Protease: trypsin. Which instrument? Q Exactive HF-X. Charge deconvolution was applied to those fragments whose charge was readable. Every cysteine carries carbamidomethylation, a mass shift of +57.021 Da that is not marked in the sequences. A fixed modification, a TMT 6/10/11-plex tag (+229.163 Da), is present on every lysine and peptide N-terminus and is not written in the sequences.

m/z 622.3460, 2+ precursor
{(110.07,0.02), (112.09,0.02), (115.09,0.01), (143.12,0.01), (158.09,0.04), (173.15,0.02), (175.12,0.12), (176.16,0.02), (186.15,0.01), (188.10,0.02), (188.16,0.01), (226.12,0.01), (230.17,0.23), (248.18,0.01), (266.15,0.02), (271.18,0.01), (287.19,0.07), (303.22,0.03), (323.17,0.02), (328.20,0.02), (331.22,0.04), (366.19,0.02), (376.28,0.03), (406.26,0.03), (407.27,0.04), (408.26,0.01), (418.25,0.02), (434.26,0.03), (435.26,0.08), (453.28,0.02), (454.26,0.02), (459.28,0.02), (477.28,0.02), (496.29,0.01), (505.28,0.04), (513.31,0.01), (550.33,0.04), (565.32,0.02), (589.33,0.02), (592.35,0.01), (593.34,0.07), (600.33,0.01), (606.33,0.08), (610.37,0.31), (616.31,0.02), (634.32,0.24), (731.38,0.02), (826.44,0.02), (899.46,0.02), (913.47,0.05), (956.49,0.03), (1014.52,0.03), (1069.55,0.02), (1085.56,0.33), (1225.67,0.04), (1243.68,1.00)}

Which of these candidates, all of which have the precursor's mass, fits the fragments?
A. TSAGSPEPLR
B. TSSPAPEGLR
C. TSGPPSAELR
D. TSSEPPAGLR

Chosen: D (TSSEPPAGLR).

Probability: 99%
Ion assignments:
175.12: y1
513.31: y5
610.37: y6
826.44: y8
913.47: y9
331.22: b1
418.25: b2
505.28: b3
634.32: b4
731.38: b5
899.46: b7
956.49: b8
158.09: y1-NH3
271.18: y2-NH3
328.20: y3-NH3
496.29: y5-NH3
593.34: y6-NH3
616.31: b4-H2O
303.22: a1
477.28: a3
606.33: a4
1243.68: precursor
226.12: int(PAG)
266.15: int(PPA)
323.17: int(PPAG)
112.09: immonium R-NH3
230.17: tag ion